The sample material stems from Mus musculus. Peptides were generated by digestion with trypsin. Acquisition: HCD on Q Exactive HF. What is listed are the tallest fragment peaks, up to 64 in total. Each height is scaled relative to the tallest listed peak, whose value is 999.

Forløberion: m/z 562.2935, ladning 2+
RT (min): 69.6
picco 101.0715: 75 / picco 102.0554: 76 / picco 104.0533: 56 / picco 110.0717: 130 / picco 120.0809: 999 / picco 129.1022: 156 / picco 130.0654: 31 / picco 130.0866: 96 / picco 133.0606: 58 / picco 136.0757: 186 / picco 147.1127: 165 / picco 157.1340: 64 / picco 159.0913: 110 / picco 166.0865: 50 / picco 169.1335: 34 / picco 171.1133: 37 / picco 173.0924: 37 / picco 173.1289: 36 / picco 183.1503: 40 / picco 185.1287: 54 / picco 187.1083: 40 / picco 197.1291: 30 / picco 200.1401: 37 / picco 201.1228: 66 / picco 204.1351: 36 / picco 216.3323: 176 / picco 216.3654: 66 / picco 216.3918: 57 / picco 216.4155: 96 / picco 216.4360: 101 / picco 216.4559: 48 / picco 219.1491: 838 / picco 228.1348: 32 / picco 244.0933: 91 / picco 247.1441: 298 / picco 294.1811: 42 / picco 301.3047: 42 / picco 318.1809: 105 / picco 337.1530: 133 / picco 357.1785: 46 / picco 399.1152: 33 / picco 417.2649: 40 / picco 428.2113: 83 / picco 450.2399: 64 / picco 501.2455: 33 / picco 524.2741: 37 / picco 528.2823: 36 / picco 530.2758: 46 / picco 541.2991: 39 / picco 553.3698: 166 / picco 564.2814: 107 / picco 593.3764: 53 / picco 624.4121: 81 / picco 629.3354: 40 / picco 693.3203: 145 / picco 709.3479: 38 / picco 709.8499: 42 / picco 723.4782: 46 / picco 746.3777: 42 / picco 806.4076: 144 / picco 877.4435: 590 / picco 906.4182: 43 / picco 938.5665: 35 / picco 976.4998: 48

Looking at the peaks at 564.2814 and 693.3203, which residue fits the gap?
Peak-to-peak difference 129.0389; matches glutamate (E), residue mass 129.0426.

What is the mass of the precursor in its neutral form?
By the relation M = (m/z − 1.00728) × 2, M is 1122.572 Da.

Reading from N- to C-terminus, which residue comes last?
Lysine, i.e. K.

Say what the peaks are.
147.1127,y1+
337.1530,y3+
450.2399,y4+
564.2814,y5+
693.3203,y6+
806.4076,y7+
877.4435,y8+
247.1441,b2+
318.1809,b3+
129.1022,y1-H2O+
130.0866,y1-NH3+
219.1491,a2+
157.1340,internal AL-CO
171.1133,internal VA
173.1289,internal IS-CO
185.1287,internal AL
200.1401,internal NI-CO
201.1228,internal IS
228.1348,internal NI
244.0933,internal EN
357.1785,internal LEN
428.2113,internal ALEN
102.0554,imm(E)
120.0809,imm(F)

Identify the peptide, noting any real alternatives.
#1 FVALENISCK, very high

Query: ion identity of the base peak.
You are looking at imm(F) at m/z 120.0809, which corresponds to the immonium ion of phenylalanine.